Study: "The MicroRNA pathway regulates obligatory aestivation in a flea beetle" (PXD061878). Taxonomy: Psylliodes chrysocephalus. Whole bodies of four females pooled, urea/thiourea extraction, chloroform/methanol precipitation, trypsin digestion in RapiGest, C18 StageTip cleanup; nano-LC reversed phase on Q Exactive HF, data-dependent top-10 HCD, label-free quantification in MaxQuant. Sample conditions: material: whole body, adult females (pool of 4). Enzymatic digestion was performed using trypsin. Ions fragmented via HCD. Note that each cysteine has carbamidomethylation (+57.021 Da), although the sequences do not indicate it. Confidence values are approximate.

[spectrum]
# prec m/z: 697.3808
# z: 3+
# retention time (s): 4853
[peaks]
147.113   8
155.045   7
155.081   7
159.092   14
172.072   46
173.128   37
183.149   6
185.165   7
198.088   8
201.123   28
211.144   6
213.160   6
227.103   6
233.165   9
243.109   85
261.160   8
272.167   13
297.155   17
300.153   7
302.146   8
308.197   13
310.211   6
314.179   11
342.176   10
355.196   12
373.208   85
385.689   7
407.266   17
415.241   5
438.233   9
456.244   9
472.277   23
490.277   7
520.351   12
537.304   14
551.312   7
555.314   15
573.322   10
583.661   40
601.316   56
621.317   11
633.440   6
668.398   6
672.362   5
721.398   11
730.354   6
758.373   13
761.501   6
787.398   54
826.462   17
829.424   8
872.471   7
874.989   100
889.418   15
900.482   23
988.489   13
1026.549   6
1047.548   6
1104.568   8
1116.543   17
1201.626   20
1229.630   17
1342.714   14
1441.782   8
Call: GNAVPPIVLLQVMHMAFPR
Reliability: 90%
Other candidates: none found
Elemental formula: C96H156N26O22S2 | Explained intensity: 41% | Bonds covered: 13 of 18 | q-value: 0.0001 | Organism: Psylliodes chrysocephalus
Fragment matches: y4 = 490.277 | y5 = 621.317 | y6 = 758.373 | y7 = 889.418 | y8 = 988.489 | y9 = 1116.543 | y10 = 1229.630 | y11 = 1342.714 | y12 = 1441.782 | y12++ = 721.398 | y14++ = 826.462 | y15++ = 874.989 | b2 = 172.072 | b3 = 243.109 | b4 = 342.176 | b2-NH3 = 155.045 | a4 = 314.179 | int(PPI) = 308.197 | int(PIV) = 310.211 | int(VPPI) = 407.266 | int(PPIVL) = 520.351